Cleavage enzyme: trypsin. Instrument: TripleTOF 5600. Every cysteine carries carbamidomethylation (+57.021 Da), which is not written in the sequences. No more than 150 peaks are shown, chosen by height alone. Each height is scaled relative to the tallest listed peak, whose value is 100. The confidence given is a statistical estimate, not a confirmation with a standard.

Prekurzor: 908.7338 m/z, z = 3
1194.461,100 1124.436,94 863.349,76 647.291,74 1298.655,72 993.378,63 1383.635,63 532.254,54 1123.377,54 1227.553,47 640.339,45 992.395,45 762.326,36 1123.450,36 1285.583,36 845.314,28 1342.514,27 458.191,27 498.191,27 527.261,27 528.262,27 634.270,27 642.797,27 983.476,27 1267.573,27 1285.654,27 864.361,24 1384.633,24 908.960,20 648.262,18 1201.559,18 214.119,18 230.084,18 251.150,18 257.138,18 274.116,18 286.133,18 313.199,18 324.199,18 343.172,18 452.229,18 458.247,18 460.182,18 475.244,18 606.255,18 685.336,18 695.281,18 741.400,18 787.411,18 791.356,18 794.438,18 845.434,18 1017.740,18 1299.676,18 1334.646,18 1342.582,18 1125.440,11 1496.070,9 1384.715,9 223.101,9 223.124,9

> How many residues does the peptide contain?
Number of residues: 25.

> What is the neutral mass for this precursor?
Computed: 2723.180 Da. Method: (m/z − 1.00728) × 3.

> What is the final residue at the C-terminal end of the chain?
R, arginine.

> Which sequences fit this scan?
IEFHITAGNEDGVFAMETDDNGEGR (confidence 99%)

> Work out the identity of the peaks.
y3-H2O (343.172); b4 (527.261); y5 (532.254); b5 (640.339); b12(2+) (642.797); b6 (741.400); y8 (863.349); b9 (983.476); y9 (992.395); y10 (1123.450); y11 (1194.461); b11 (1227.553); b12-NH3 (1267.573); b13 (1383.635); b13 iso1 (1384.633)

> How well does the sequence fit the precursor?
The calculated m/z equals 908.7329; accordingly, the error equals +1.0 ppm.

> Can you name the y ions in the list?
y5, y8, y9, y10 and y11.

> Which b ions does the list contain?
b4, b5, b6, b9, b11, b12 and b13.